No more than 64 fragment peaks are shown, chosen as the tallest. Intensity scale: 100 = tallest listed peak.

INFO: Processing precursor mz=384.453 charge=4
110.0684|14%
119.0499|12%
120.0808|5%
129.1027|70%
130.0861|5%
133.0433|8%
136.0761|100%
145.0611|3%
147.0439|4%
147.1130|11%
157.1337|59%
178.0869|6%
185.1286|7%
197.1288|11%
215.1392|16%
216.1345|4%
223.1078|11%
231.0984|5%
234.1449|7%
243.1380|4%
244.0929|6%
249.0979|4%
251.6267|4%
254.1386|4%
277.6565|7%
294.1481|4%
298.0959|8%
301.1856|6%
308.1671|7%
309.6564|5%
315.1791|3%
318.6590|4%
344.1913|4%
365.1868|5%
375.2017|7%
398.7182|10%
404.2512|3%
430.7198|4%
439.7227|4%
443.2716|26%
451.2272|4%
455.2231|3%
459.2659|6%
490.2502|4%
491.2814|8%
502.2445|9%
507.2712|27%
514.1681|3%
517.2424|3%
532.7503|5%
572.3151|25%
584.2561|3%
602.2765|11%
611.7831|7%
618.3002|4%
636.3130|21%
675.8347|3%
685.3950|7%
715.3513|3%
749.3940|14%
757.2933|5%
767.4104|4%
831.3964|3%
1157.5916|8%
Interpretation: AIKNETELEGM[+15.9949]RK [99%]
Modifications: oxidation on M11 | Chemical formula: C63H111N19O23S | Theoretical neutral mass: 1533.7821 Da | Matched intensity: 47% | Backbone bonds with an ion: 8 of 12 | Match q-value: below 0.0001 | Protein match: Probable Xaa-Pro aminopeptidase P (SMACR_08089, A0A8S8ZKU6) | Residues: 385-397 | Organism: Sordaria macrospora | Precursor neutral mass: 1533.783 Da
Peak identities:
129.10 → y1-H2O
130.09 → y1-NH3
147.11 → y1
157.13 → a2
185.13 → b2
254.14 → y4^2
309.66 → y5-H2O^2
318.66 → y5^2
375.20 → y6^2
430.72 → y7-H2O^2
439.72 → y7^2
443.27 → y4-CH4SO
490.25 → y8^2
507.27 → y4
572.32 → y5-CH4SO
611.78 → y10^2
618.30 → y5-H2O
636.31 → y5
675.83 → y11^2
685.40 → y6-CH4SO
749.39 → y6

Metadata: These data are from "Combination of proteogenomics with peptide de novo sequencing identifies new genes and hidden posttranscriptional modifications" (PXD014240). organism=Sordaria macrospora. Conditions of this sample: strain: R19027 (wild type); genotype: wild type; genome: PRJNA391581; material: mycelium; time: 7 days; medium: BMM liquid medium; method: trypsin digestion, pH 8. The protein sample was treated with trypsin for digestion.